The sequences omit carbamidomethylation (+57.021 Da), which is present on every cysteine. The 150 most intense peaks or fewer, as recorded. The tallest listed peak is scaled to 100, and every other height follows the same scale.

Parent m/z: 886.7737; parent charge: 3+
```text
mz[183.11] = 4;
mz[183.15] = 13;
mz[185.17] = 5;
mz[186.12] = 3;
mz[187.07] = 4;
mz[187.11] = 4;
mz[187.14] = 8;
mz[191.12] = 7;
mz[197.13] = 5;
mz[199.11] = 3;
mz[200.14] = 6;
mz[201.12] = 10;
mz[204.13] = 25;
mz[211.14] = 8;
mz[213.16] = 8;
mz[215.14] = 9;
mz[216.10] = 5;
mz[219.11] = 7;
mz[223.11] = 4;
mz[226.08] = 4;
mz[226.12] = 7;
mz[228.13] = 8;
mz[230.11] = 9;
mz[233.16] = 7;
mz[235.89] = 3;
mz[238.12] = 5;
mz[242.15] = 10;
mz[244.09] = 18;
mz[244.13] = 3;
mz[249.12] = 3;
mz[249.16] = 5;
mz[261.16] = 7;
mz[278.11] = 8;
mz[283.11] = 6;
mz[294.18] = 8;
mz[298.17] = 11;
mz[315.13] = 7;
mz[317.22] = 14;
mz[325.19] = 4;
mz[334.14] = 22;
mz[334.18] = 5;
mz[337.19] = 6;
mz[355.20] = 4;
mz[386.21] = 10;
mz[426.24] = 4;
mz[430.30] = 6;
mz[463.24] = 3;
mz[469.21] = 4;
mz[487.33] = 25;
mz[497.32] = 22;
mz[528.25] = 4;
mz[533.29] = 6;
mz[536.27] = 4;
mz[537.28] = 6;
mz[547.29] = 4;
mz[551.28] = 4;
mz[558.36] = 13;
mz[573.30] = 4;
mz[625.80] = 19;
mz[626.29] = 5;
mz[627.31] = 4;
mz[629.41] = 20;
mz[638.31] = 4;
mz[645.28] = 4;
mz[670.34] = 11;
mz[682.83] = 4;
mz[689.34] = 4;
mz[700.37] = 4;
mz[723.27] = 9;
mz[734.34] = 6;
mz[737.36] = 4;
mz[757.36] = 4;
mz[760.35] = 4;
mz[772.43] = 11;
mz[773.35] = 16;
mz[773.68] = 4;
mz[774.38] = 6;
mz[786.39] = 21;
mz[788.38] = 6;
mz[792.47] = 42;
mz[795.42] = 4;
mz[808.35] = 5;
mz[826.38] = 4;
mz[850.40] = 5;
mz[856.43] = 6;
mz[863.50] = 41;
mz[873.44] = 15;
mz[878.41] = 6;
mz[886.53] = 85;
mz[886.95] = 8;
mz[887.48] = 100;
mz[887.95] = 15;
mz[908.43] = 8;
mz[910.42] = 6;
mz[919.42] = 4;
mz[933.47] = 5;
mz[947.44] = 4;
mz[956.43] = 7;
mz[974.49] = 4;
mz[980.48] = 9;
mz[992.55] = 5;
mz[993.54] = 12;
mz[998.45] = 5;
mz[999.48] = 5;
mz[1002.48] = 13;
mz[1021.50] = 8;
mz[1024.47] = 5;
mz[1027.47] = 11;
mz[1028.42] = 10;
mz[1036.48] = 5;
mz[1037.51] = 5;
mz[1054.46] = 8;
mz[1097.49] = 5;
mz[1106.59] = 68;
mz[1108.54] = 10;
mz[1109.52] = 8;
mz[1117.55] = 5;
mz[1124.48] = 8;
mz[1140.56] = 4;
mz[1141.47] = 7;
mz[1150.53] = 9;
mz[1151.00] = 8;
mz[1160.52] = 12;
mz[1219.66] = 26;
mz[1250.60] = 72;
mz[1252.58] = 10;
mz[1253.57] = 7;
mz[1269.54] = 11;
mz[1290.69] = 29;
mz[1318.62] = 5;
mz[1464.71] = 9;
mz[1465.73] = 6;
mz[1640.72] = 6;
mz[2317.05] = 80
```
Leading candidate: GEFYNESSNLQVAINEAYAAGLIGK - confident, 99%
Monoisotopic mass: 2657.2973 Da
Mass error: +0.7 ppm
Share of listed intensity explained: 26%
Bonds covered: 16 of 24
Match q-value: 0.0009
From protein: NADH dehydrogenase [ubiquinone] flavoprotein 1, mitochondrial (ndufv1, Q6AZA2)
Species: Danio rerio
Neutral mass: 2657.299 Da
Residues whose order the peaks leave open: G1-E2, Y4-L10, G24-K25
Assignments: y2+ = 204.13; y3+ = 317.22; y4+ = 430.30; y5+ = 487.33; y6+ = 558.36; y7+ = 629.41; y8+ = 792.47; y9+ = 863.50; y10+ = 992.55; y11+ = 1106.59; y12+ = 1219.66; y13+ = 1290.69; b2+ = 187.07; b3+ = 334.14; b10+ = 1141.47; b11+ = 1269.54; y2-H2O+ = 186.12; y2-NH3+ = 187.11; b6-NH3+ = 723.27; internal AGL = 242.15; internal NEA = 315.13

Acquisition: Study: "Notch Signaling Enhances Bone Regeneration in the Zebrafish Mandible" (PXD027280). The specimen is from Danio rerio. Homogenized mandible tissue protein (200 µg) digested by FASP with LysC and trypsin, C18 desalted; nanoUPLC 180 min reversed-phase gradient on Q Exactive HF, positive ESI, Top15 data-dependent HCD. Experimental condition: material: regenerating mandible tissue. Peptides were generated by digestion with trypsin. Spectra from Q Exactive HF. Fragments with a clear isotope pattern were recalculated as singly charged ions.